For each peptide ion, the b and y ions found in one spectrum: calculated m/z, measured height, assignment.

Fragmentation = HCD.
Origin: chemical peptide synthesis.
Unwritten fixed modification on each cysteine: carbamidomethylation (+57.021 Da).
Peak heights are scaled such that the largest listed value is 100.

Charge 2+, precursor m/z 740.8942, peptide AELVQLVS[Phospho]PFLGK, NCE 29
[
[147.113]=8.0 = y1
[201.087]=62.0 = b2
[204.134]=24.0 = y2
[314.171]=100.0 = b3
[317.218]=10.0 = y3
[413.239]=24.0 = b4
[464.287]=4.0 = y4
[534.778]=7.0 = y9++
[541.298]=13.0 = b5
[561.340]=41.0 = y5
[584.312]=4.0 = y10++
[654.382]=19.0 = b6
[728.338]=28.0 = y6
[753.451]=5.0 = b7
[827.406]=22.0 = y7
[940.490]=42.0 = y8
[1068.549]=7.0 = y9
[1167.617]=20.0 = y10
[1280.701]=3.0 = y11
]

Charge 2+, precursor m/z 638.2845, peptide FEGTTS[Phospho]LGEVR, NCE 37
[
[175.119]=99.0 = y1
[274.187]=100.0 = y2
[277.118]=85.0 = b2
[334.140]=19.0 = b3
[403.230]=24.0 = y3
[460.251]=87.0 = y4
[573.336]=48.0 = y5
]

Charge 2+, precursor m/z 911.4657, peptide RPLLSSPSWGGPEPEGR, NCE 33
[
[175.119]=14.0 = y1
[232.140]=70.0 = y2
[254.161]=4.0 = b2
[458.236]=100.0 = y4
[480.329]=6.0 = b4
[654.393]=14.0 = b6
[741.353]=7.0 = y7
[798.374]=5.0 = y8
[984.453]=5.0 = y9
[1024.557]=15.0 = b9
[1081.579]=5.0 = b10
[1138.600]=22.0 = b11
[1168.538]=21.0 = y11
[1342.602]=8.0 = y13
[1364.696]=68.0 = b13
[1455.686]=5.0 = y14
[1590.791]=20.0 = b15
[1665.823]=24.0 = y16
]

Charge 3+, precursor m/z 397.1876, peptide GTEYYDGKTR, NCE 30
[
[159.076]=24.0 = b2
[175.119]=13.0 = y1
[202.634]=3.0 = y3++
[231.145]=46.0 = y4++
[276.167]=39.0 = y2
[288.659]=20.0 = y5++
[370.190]=50.0 = y6++
[404.262]=9.0 = y3
[451.722]=36.0 = y7++
[461.283]=83.0 = y4
[516.243]=8.0 = y8++
[576.310]=100.0 = y5
[739.373]=70.0 = y6
[902.437]=5.0 = y7
]

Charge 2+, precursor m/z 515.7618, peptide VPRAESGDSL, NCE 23
[
[132.102]=38.0 = y1
[197.128]=3.0 = b2
[219.134]=69.0 = y2
[334.161]=2.0 = y3
[353.230]=4.0 = b3
[406.698]=27.0 = b8++
[450.215]=65.0 = b9++
[466.228]=25.0 = y9++
[478.214]=6.0 = y5
[553.309]=16.0 = b5
[640.341]=10.0 = b6
[678.294]=2.0 = y7
[697.363]=13.0 = b7
[812.390]=100.0 = b8
[834.395]=7.0 = y8
[899.422]=85.0 = b9
[931.448]=21.0 = y9
]

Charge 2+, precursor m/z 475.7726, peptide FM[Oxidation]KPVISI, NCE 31
[
[132.102]=49.0 = y1
[219.134]=100.0 = y2
[295.111]=29.0 = b2
[332.218]=2.0 = y3
[423.206]=8.0 = b3
[528.339]=6.0 = y5
[619.327]=22.0 = b5
[656.434]=17.0 = y6
[732.411]=16.0 = b6
[803.470]=8.0 = y7
[819.443]=6.0 = b7
]

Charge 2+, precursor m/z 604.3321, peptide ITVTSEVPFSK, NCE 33
[
[147.113]=2.0 = y1
[215.139]=20.0 = b2
[234.145]=11.0 = y2
[381.213]=4.0 = y3
[415.255]=2.0 = b4
[478.266]=100.0 = y4
[577.334]=13.0 = y5
[706.377]=6.0 = y6
[793.409]=21.0 = y7
[894.457]=36.0 = y8
[993.525]=20.0 = y9
[1094.573]=10.0 = y10
]